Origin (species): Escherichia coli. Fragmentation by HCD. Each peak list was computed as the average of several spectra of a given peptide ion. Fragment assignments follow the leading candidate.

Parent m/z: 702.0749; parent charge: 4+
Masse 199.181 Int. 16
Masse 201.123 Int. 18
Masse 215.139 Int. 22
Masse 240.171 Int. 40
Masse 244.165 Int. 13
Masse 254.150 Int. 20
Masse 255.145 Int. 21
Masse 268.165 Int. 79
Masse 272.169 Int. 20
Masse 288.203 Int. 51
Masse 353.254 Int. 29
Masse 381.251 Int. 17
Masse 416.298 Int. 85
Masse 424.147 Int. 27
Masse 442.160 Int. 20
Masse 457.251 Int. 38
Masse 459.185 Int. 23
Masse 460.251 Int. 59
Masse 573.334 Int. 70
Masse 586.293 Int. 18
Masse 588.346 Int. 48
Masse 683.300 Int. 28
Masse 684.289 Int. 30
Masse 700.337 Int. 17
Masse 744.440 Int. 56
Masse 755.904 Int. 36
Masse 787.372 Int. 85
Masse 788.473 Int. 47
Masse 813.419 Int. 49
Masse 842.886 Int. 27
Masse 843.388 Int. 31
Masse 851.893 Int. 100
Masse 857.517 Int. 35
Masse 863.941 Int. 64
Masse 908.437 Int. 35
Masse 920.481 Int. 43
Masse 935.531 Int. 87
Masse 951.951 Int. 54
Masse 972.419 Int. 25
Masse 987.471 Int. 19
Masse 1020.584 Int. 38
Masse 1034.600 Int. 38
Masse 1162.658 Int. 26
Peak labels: 272.17 is y2 +PR, 457.25 is y4 +NA, 586.29 is y5 +E, 700.34 is y6 +N, 813.42 is y7 +L, 787.37 is y13(2+), 851.89 is y14(2+) +E, 908.44 is y15(2+) +L, 951.95 is y16(2+) +S, 987.47 is y17(2+) +A, 459.19 is b4, 255.15 is y2-17, 842.89 is y14-18(2+), 843.39 is y14-17(2+), 442.16 is b4-17, 683.30 is b6-18, 684.29 is b6-17
Likeliest peptide: QDNTIEMASLESC(cam)IREDLNENAPR, probability 0.90
Formula: C112H185N35O45S2
Explained intensity: 36%
Species: Escherichia coli
Order taken from the database: Q1-T4, I5-M7, S12-D17, N21-A22, P23-R24